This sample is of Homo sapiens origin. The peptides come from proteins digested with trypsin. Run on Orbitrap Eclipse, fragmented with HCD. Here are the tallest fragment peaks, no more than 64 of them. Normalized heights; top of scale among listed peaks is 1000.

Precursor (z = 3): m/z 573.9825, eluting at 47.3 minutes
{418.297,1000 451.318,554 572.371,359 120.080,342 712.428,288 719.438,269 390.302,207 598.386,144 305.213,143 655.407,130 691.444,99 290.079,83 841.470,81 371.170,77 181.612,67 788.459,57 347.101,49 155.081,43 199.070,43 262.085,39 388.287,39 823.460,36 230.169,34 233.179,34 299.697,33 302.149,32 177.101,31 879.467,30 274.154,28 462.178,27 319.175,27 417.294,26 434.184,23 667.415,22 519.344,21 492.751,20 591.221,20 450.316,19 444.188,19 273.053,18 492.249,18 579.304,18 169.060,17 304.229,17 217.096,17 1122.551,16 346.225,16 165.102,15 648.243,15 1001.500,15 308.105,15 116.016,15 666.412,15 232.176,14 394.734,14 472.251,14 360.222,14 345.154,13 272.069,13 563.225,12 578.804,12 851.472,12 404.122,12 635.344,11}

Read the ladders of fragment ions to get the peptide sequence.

Charge 3+ and m/z 573.9825 put the neutral mass of the precursor at 1718.926 Da.

y ions: C-terminus first, starting mass water plus a proton (19.018):
y1 451.318: +432.300 = K(+304.21)
y2 598.386: +147.068 = F
y3 655.407: +57.021 = G
y4 712.428: +57.021 = G
y5 841.470: +129.042 = E
y6 1001.500: +160.030 = C(+57.02)
Whole peptide (MH+) minus the last y ion: 718.43 = a stretch of undetermined residues

b-ion series, N-terminus onward, starting at 1.007 (a proton):
b1 418.297: +417.290 = L/I with the terminal +304.21
b3 572.371: +154.074 = a mass that would fit G + P
b4 719.438: +147.067 = F
b5 879.467: +160.029 = C(+57.02)
b ion 1122.551: +243.084 = a mass that would fit D + Q, or E + N, or G + W
How far from the last b ion to MH+ minus water? 579.37 = a mass that would fit F + K(+304.21)

These singly charged ions give only part of the sequence: [TMTpro]-L(154.074 Da)FC[Carbamidomethyl]EGGFK[TMTpro]. Any L could be I.

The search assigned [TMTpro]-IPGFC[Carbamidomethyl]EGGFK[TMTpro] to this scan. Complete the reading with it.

154.074 Da is PG, whose residues add up to 154.074.
Its calculated mass is 1718.931 Da, and the precursor gives 1718.926.

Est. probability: 99%
Fragment matches:
120.080	F immonium
155.081	internal-PG
262.085	internal-C[Carbamidomethyl]E-CO
272.069	internal-C[Carbamidomethyl]E-H2O
290.079	internal-C[Carbamidomethyl]E
299.697	y2^2+
302.149	internal-PGF
305.213	tag ion
308.105	internal-FC[Carbamidomethyl]
347.101	internal-C[Carbamidomethyl]EG
390.302	a1
404.122	internal-C[Carbamidomethyl]EGG
418.297	b1
451.318	y1
462.178	internal-PGFC[Carbamidomethyl]
492.249	y6-H2O^2+
492.751	y6-H2O^2+ isotope
572.371	b3
591.221	internal-PGFC[Carbamidomethyl]E
598.386	y2
648.243	internal-PGFC[Carbamidomethyl]EG
655.407	y3
691.444	a4
712.428	y4
719.438	b4
823.460	y5-H2O
841.470	y5
851.472	a5
879.467	b5
1001.500	y6
1122.551	b8